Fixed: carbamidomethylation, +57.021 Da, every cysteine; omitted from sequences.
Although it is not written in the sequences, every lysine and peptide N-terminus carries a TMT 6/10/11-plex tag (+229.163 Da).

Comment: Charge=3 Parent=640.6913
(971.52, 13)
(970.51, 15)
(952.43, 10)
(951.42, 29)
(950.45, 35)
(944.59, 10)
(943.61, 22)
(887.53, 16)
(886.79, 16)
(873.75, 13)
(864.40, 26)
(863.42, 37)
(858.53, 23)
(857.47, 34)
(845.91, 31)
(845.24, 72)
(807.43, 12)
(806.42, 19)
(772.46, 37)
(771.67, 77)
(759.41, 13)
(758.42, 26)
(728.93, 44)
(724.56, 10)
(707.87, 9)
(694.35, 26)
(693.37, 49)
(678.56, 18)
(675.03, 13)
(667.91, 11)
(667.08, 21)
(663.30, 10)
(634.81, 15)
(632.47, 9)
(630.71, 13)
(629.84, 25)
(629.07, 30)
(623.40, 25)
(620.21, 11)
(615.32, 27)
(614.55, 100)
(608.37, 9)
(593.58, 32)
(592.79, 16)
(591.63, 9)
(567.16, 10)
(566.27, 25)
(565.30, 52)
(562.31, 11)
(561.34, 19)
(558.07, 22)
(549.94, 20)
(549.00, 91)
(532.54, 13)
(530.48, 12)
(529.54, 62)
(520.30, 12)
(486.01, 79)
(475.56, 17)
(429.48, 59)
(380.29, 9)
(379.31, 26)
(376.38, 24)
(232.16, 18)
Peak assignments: 232.16 = y2+, 379.31 = y3+, 565.30 = y4+, 693.37 = y5+, 806.42 = y6+, 863.42 = y7+, 950.45 = y8+, 532.54 = y9++, 758.42 = b5+, 857.47 = b6+, 970.51 = b7+, 486.01 = b7++, 529.54 = b8++, 558.07 = b9++, 614.55 = b10++, 678.56 = b11++, 771.67 = b12++, 845.24 = b13++, 873.75 = b14++, 549.00 = b9-H2O++, 634.81 = prec-H2O+++, 380.29 = y3+ M+1, 566.27 = y4+ M+1, 694.35 = y5+ M+1, 759.41 = b5+ M+1, 807.43 = y6+ M+1, 858.53 = b6+ M+1, 864.40 = y7+ M+1
Suggested sequence: IEGTQVLSGIQWFGR (99%)
Modifications: only the fixed ones
Calculated monoisotopic mass: 1919.0468 Da
Cleavages seen: 10 of 14
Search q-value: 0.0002
From protein: Integrin alpha-L (ITGAL, P20701)
Precursor neutral mass: 1919.052 Da

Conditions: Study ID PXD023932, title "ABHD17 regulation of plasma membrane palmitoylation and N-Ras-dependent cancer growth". The sample is from Homo sapiens. Experimental condition: strain: OCI-AML3; material: cells. The protease here was trypsin. How were the ions fragmented? By CID. Fragment m/z values are accurate only to about 0.5.